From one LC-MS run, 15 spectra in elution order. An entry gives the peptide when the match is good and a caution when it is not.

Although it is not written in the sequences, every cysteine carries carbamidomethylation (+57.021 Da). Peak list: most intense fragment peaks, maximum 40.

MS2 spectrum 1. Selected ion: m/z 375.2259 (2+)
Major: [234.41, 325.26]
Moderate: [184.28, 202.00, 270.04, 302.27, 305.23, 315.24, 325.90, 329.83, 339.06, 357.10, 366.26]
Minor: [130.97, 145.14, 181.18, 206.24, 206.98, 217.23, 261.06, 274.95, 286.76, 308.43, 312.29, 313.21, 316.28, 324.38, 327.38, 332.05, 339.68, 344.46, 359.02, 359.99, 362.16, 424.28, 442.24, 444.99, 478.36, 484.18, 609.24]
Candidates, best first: unknown

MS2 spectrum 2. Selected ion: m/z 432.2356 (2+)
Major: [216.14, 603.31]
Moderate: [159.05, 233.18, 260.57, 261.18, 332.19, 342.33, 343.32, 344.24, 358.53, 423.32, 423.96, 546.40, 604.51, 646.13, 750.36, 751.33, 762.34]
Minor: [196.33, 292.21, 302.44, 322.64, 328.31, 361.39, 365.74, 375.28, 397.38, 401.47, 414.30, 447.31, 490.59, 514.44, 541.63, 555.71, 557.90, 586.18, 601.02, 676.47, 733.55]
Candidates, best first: no peptide assigned

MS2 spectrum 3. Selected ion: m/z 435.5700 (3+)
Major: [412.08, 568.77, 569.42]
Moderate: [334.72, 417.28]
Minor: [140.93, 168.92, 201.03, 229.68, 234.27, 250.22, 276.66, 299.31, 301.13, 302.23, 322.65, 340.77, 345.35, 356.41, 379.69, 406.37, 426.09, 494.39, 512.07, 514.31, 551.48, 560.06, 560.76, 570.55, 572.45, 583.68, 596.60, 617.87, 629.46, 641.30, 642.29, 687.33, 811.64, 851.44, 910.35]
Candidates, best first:
  APPEVVAEHTVR [85%]
Elemental formula: C57H93N17O18
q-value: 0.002
Peak labels:
y8 910.35
y10²⁺ 568.77
y10³⁺ 379.69
y11³⁺ 412.08
b2 168.92
a2 140.93

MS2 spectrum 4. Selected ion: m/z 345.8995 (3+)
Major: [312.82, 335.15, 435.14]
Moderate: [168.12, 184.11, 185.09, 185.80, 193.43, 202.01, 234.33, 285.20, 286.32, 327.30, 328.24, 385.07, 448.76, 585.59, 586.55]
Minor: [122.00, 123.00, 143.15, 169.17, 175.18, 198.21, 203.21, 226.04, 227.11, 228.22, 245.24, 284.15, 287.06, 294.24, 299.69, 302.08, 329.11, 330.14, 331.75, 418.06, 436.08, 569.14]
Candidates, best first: no peptide assigned

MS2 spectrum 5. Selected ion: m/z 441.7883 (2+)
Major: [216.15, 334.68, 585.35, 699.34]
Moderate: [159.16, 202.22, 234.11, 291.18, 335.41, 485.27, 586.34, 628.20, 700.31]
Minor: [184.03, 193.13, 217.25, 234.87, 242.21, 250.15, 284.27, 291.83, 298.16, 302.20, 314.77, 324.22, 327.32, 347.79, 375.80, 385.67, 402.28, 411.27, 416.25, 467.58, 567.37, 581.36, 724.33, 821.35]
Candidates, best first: no reliable match

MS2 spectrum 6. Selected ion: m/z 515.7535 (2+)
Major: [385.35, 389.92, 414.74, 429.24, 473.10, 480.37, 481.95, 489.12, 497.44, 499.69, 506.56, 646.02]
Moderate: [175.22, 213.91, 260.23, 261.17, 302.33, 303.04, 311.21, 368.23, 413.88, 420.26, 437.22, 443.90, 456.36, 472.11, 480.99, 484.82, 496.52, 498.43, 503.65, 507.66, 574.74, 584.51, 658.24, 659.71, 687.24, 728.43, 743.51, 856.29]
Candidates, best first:
  (+42.01)-MEGSAGAPLR [85%]
Elemental formula: C42H71N13O15S
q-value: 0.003
Peak labels:
y1 175.22
y3 385.35
y4 456.36
y6 584.51
y8 728.43
b2 303.04
b8 743.51
b9 856.29
y3-NH3 368.23
y9²⁺ or b4-H2O 429.24
p-H2O²⁺ 506.56

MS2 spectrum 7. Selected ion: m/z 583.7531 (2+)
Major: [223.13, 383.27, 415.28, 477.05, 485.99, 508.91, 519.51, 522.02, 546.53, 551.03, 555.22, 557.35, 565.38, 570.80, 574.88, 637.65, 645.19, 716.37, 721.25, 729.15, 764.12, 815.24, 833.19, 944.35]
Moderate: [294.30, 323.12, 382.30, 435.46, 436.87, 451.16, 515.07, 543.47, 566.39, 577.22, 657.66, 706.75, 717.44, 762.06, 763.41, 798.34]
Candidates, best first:
  SEGENQAVEGF [75%]
Peak labels:
y2 223.13
y4 451.16
y5 522.02
y7 764.12
b6 645.19
b7 716.37
b8 815.24
b9 944.35
b8-NH3 798.34
p-H2O²⁺ 574.88
b7 M+1 717.44

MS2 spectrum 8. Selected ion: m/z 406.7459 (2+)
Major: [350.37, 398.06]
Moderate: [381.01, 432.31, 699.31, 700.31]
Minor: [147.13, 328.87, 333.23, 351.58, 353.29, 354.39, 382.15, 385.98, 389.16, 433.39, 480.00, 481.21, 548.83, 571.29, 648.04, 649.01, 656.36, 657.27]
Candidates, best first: none found

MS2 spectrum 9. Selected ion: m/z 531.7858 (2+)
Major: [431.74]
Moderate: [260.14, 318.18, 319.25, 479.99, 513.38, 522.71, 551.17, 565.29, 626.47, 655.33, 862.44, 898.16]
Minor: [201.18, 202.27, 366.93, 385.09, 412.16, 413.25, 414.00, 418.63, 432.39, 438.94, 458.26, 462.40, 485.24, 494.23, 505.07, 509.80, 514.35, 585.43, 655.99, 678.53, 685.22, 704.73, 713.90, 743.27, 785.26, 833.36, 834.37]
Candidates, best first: no reliable match

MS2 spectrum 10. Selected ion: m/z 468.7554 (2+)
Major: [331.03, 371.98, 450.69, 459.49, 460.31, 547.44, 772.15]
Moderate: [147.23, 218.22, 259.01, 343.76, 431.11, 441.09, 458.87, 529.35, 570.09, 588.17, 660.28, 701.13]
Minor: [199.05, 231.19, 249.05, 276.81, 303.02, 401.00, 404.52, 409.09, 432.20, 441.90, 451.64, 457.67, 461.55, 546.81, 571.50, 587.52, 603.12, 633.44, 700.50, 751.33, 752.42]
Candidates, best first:
  EFLSELAK [98%]
Elemental formula: C43H69N9O14
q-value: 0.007
Peak labels:
y1 147.23
y2 218.22
y5 547.44
y6 660.28
y5-H2O 529.35
b2-H2O 259.01
b3-H2O 371.98
b5-H2O 588.17
b6-H2O 701.13
y3 or y6²⁺ 331.03
p-H2O²⁺ 459.49

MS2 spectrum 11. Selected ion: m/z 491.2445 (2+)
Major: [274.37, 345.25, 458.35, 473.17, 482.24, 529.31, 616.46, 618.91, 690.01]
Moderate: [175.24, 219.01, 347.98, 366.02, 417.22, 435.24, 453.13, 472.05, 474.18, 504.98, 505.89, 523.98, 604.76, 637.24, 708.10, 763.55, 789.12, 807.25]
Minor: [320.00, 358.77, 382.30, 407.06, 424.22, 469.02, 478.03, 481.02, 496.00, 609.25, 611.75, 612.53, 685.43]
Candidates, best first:
  M(+15.99)AFSSPGLR [70%]
Peak labels:
y1 175.24
y3 345.25
y5 529.31
y6 616.46
y7 763.55
y7²⁺ 382.30
b2 219.01
b3 366.02
b4 453.13
b6 637.24
b8 807.25
y4-H2O 424.22
b3-H2O 347.98
b4-H2O 435.24
a6 609.25
p-H2O²⁺ 482.24

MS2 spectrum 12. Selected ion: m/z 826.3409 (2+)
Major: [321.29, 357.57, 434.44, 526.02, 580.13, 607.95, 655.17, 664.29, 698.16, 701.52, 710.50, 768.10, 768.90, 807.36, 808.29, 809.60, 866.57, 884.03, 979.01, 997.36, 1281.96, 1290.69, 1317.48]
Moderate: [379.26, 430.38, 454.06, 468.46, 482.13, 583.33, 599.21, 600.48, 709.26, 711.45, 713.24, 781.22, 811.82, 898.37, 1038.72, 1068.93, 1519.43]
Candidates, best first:
  GPNDGDVIDADFTDSN [90%]
Elemental formula: C67H98N18O31
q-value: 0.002
Peak labels:
y5 583.33
y6 698.16
y8 884.03
y9 997.36
b7 655.17
b8 768.10
b13 1317.48
b15 1519.43

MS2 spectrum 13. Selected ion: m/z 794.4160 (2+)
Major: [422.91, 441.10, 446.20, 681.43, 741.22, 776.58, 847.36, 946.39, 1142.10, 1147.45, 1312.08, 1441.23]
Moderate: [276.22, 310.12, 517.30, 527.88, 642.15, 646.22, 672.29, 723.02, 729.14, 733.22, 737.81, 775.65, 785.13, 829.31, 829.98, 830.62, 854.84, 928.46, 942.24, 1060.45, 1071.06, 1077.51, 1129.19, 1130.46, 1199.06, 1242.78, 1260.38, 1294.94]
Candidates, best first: not identified

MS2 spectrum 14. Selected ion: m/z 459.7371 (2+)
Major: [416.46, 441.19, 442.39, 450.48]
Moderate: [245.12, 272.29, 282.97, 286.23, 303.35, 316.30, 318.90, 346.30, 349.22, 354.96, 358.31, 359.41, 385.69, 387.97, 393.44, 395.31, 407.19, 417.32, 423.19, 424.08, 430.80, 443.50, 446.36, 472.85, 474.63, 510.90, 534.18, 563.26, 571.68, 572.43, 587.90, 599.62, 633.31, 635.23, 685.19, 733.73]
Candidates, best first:
  ERVGADGSK [45%]
Peak labels:
y6 534.18
y7 633.31
y8²⁺ 395.31
b2 286.23
b7 685.19
p-H2O²⁺ 450.48

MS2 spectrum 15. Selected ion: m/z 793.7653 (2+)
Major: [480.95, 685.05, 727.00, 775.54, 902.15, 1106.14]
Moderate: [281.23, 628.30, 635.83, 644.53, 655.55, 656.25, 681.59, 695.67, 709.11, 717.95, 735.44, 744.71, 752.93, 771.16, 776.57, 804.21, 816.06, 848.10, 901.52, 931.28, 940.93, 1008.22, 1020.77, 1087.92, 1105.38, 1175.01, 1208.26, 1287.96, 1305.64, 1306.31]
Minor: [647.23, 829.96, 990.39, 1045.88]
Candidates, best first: unassigned

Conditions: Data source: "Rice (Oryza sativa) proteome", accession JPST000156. Species: Oryza sativa. Experimental condition: material: undifferentiated cultured cells; extract: tryptic digest; fraction: SCX flow-through. Protease: trypsin. Measured on LTQ Orbitrap (CID). Expect fragment mass errors of up to 0.5 m/z.